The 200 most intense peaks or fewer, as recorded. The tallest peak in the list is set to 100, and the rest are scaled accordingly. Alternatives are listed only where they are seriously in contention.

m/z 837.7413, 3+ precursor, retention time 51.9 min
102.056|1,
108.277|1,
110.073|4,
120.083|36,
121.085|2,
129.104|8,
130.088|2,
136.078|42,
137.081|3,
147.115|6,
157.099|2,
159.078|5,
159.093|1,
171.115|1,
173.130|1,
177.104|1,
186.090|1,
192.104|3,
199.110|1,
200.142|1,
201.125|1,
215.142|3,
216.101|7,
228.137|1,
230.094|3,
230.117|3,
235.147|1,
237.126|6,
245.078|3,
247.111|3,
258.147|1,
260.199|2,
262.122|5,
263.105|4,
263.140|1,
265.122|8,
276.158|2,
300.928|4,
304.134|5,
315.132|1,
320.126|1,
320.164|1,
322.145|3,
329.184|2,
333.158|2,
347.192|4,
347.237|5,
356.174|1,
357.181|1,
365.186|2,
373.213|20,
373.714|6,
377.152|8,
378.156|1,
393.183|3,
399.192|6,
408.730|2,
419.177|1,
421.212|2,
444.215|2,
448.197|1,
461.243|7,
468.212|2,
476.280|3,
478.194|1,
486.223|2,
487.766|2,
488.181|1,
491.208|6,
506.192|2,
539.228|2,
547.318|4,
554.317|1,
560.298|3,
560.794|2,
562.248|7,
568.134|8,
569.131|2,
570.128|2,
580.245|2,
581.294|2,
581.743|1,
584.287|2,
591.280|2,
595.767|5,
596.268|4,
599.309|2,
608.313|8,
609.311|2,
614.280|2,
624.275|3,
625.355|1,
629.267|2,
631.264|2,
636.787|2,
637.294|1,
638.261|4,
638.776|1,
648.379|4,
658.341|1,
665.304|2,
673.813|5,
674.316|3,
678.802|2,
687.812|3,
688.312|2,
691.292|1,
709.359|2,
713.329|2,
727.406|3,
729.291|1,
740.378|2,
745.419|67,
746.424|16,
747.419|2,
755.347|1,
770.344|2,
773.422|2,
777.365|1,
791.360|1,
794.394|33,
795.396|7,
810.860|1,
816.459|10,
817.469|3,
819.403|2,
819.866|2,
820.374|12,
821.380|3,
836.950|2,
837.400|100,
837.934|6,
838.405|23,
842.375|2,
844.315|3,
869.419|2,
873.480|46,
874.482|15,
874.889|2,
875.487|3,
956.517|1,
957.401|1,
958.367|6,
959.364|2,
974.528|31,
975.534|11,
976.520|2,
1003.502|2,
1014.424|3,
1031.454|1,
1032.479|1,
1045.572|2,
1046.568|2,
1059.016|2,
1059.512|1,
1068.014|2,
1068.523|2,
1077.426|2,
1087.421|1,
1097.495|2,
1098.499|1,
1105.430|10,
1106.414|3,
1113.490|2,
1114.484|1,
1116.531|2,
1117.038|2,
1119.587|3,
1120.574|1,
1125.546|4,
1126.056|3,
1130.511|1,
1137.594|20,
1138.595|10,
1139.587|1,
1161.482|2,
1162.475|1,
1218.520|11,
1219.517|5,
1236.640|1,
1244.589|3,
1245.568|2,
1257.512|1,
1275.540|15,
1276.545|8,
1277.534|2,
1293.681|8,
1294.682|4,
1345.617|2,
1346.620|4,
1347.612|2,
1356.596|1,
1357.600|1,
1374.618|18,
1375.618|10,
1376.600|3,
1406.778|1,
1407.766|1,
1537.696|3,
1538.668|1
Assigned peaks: 102.056 -> immonium E, 110.073 -> immonium H, 120.083 -> immonium F, 121.085 -> immonium F isotope, 129.104 -> y1-H2O, 130.088 -> y1-NH3, 136.078 -> immonium Y, 137.081 -> immonium Y isotope, 147.115 -> y1, 157.099 -> internal GV, 159.078 -> internal TG, 171.115 -> internal IG, 173.130 -> internal SI-CO, 199.110 -> internal PT, 201.125 -> internal SI, 230.117 -> internal TGA, 237.126 -> internal YT-CO, 245.078 -> internal DE, 247.111 -> internal YT-H2O, 260.199 -> y2, 262.122 -> b3, 263.105 -> internal FD, 265.122 -> internal YT, 304.134 -> internal YTG-H2O, 320.126 -> internal GFD, 320.164 -> internal GVY, 322.145 -> internal YTG, 347.237 -> y3, 356.174 -> internal AHF, 373.213 -> y7^2+, 373.714 -> y7^2+ isotope, 377.152 -> b4, 378.156 -> b4 isotope, 393.183 -> internal YTGA, 399.192 -> internal PTAE, 408.730 -> y8^2+, 421.212 -> internal GVYT, 476.280 -> y4, 486.223 -> internal PTAES, 487.766 -> y10^2+, 488.181 -> b5-H2O, 506.192 -> b5, 547.318 -> y5, 560.298 -> y11-H2O^2+, 599.309 -> internal PTAESI, 629.267 -> b12-H2O^2+, 678.802 -> b13-H2O^2+, 687.812 -> b13^2+, 688.312 -> b13^2+ isotope, 727.406 -> y7-H2O, 745.419 -> y7, 746.424 -> y7 isotope, 810.860 -> b15-H2O^2+, 816.459 -> y8, 817.469 -> y8 isotope, 819.866 -> b15^2+, 873.480 -> y9, 874.482 -> y9 isotope, 874.889 -> b17-H2O^2+, 875.487 -> y9 2nd isotope, 956.517 -> y10-H2O, 958.367 -> b9, 959.364 -> b9 isotope, 974.528 -> y10, 975.534 -> y10 isotope, 1003.502 -> y19^2+, 1059.016 -> y20-H2O^2+, 1059.512 -> y20-H2O^2+ isotope, 1087.421 -> b10-H2O, 1105.430 -> b10, 1116.531 -> y21-H2O^2+, 1117.038 -> y21-H2O^2+ isotope, 1119.587 -> y11-H2O, 1120.574 -> y11-NH3, 1125.546 -> y21^2+, 1126.056 -> y21^2+ isotope, 1137.594 -> y11, 1138.595 -> y11 isotope, 1218.520 -> b11, 1219.517 -> b11 isotope, 1275.540 -> b12, 1276.545 -> b12 isotope, 1293.681 -> y13, 1294.682 -> y13 isotope, 1346.620 -> a13, 1347.612 -> a13 isotope, 1356.596 -> b13-H2O, 1357.600 -> b13-H2O isotope, 1374.618 -> b13, 1375.618 -> b13 isotope, 1406.778 -> y14, 1537.696 -> b14
Match: GGFDEEDAHFIGVYTGAPTAESIK - 0.99
Modifications: none
Share of listed intensity explained: 60%
Source protein: Alpha-keto-acid decarboxylase (RAK27_02495, A0AAW9JPW6)
Position in protein: 244-267
Organism: Carnobacterium maltaromaticum
Order not fixed by the main ion series: G1-F3, E6-H9, P18-T19

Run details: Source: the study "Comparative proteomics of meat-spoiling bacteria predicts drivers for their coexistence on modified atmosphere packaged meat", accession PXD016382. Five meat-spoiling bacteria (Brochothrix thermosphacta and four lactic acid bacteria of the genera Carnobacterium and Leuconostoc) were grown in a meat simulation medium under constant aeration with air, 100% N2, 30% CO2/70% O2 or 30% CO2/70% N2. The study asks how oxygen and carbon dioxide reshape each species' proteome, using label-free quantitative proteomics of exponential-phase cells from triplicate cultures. Sample conditions: material: bacterial cells; medium: meat simulation medium; time: exponential growth phase. Enzyme used for proteolysis: trypsin. Setup: Q Exactive HF-X, HCD.